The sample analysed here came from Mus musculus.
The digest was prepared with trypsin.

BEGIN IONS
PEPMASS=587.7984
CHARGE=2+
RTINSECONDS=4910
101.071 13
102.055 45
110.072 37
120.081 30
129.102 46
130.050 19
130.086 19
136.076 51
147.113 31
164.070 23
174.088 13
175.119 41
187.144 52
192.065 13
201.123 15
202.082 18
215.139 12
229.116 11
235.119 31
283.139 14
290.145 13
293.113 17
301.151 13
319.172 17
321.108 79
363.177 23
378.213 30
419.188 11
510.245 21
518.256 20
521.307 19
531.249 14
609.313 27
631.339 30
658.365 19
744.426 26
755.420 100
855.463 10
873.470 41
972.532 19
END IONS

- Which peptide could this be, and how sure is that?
  1. [Formyl]-YEVPHQFVK 85%

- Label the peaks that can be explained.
    101.07 Imm-Q
  102.06 Imm-E
  110.07 Imm-H
  120.08 Imm-F
  129.10 y1-H2O
  130.09 y1-NH3
  136.08 Imm-Y
  147.11 y1
  164.07 a1
  192.07 b1
  201.12 internal-EV-CO
  229.12 internal-EV
  235.12 internal-PH
  293.11 a2
  321.11 b2
  363.18 internal-PHQ
  378.21 y6^2+
  510.25 internal-PHQF
  521.31 y4
  609.31 internal-PHQFV
  658.37 y5
  755.42 y6

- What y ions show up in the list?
  y1, y4, y5 and y6.

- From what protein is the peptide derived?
  Sucrase-isomaltase, intestinal (Sis, F8VQM5), residues 160 to 168.

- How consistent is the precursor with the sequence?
  Computed m/z 587.7982, giving +0.3 ppm error.